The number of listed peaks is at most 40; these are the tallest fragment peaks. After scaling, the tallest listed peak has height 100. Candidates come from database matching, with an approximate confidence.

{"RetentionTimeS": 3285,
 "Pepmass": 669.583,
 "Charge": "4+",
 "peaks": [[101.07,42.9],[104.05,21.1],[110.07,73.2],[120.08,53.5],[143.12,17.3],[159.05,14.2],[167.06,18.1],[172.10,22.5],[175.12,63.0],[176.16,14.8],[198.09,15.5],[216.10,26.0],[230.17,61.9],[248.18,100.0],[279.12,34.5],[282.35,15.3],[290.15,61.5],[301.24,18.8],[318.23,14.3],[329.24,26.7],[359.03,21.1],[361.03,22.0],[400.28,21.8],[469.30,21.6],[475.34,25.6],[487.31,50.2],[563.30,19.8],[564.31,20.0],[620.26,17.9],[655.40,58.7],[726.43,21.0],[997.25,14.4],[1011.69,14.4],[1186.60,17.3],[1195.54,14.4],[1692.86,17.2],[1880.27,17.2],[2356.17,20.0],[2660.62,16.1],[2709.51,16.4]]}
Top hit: (tmt)-VASPAAQSGAIFMVIEN(deam)HGASDDR at M+2 (prob. 0.55) / (tmt)-VASPAAQ(deam)SGAIFMVIENHGASDDR at M+2 (prob. 0.25) / (tmt)-VASPAAQSGAIFMVIENHGASDDR at M+3 (prob. 0.05)
Source protein: Copper chaperone PCu(A)C (D1114_16400, A0AAX1UHT2) | Location: 34-57 | Precursor neutral mass: 2674.303 Da (M+2 peak)
Explained peaks (top candidate):
| m/z | ion |
|---|---|
| 175.12 | y1 |
| 290.15 | y2 |
| 620.26 | y6 |
| 329.24 | b1 |
| 400.28 | b2 |
| 487.31 | b3 |
| 655.40 | b5 |
| 726.43 | b6 |
| 1195.54 | y11-H2O |
| 469.30 | b3-H2O |
| 301.24 | a1 |
| 198.09 | int QS-H2O |
| 216.10 | int QS |
| 279.12 | int FM |
| 101.07 | imm(Q) |
| 104.05 | imm(M) |
| 110.07 | imm(H) |
| 120.08 | imm(F) |
| 230.17 | whole tag |

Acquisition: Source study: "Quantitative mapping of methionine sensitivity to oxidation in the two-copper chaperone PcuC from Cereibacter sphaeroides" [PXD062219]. The analysed material came from Cereibacter sphaeroides. Experimental condition: material: purified recombinant protein (PcuC). Proteins were cut into peptides with trypsin. Spectra from Q Exactive.